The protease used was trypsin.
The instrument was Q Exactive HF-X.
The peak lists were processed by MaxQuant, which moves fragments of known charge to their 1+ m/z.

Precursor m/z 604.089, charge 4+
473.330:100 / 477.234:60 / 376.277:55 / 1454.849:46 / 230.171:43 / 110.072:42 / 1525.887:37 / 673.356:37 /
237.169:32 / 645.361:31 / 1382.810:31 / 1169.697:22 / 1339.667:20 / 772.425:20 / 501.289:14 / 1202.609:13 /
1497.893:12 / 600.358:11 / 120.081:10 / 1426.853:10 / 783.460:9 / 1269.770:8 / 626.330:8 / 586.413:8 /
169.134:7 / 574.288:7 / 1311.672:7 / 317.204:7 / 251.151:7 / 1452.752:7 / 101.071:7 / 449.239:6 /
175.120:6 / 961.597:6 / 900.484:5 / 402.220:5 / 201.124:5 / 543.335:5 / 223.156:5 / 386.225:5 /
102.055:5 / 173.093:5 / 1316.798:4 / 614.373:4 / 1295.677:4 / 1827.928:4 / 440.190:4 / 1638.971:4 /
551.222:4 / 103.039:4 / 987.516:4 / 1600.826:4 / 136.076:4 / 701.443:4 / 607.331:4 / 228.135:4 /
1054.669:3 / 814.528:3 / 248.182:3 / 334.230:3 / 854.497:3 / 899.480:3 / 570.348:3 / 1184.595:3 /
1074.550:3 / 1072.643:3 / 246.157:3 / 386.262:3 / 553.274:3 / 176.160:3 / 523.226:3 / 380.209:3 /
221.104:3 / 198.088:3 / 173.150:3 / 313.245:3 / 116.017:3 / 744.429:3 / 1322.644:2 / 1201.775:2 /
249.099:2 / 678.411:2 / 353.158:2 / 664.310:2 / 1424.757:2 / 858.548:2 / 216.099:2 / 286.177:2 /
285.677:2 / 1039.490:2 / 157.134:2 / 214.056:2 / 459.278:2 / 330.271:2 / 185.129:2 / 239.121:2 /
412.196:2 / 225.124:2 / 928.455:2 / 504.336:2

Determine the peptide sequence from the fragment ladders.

Charge 4+ and m/z 604.089 put the neutral mass of the precursor at 2412.327 Da.

For the y series, read from the C-terminus and start from water plus a proton (19.018):
y1 376.277: +357.259 = K(+229.16)
y2 473.330: +97.053 = P
y3 586.413: +113.083 = L/I
y4 701.443: +115.030 = D
y5 814.528: +113.085 = L/I
y6 961.597: +147.069 = F
The whole peptide (MH+) lies 1451.74 above the last y ion, matching a gap (residues unknown)

The b series goes from the N-terminus, and its starting value is a proton (1.007):
b1 317.204: +316.197 = S with the terminal +229.16
b2 477.234: +160.030 = C(+57.02)
b3 574.288: +97.054 = P
b4 673.356: +99.068 = V
b5 772.425: +99.069 = V
b6 900.484: +128.059 = Q
b7 987.516: +87.032 = S
b8 1074.550: +87.034 = S
b9 1202.609: +128.059 = Q
b10 1339.667: +137.058 = H
b11 1452.752: +113.085 = L/I
b(n) 1827.928: +375.176 = a gap (residues unknown)
From the last b ion to the whole peptide (MH+ - H2O): 567.40 = a gap (residues unknown)

Assigned peptide (+229.16)-SC(+57.02)PVVQSSQHLFLDLPK(+229.16), theoretical mass 2412.324 Da. Telling L from I takes more than these masses.

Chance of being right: 99%
Annotation:
101.071 imm(Q)
110.072 imm(H)
120.081 imm(F)
198.088 int(QS-H2O)
216.099 int(QS)
223.156 int(HL-CO)
228.135 int(VQ)
230.171 whole tag
237.169 y2++
251.151 int(HL)
317.204 b1
353.158 int(SQH)
376.277 y1
440.190 int(SSQH)
449.239 a2
473.330 y2
477.234 b2
574.288 b3
586.413 y3
645.361 a4
673.356 b4
701.443 y4
744.429 a5
772.425 b5
814.528 y5
900.484 b6
961.597 y6
987.516 b7
1074.550 b8
1184.595 b9-H2O
1202.609 b9
1311.672 a10
1322.644 b10-NH3
1339.667 b10
1424.757 a11
1452.752 b11
1827.928 b14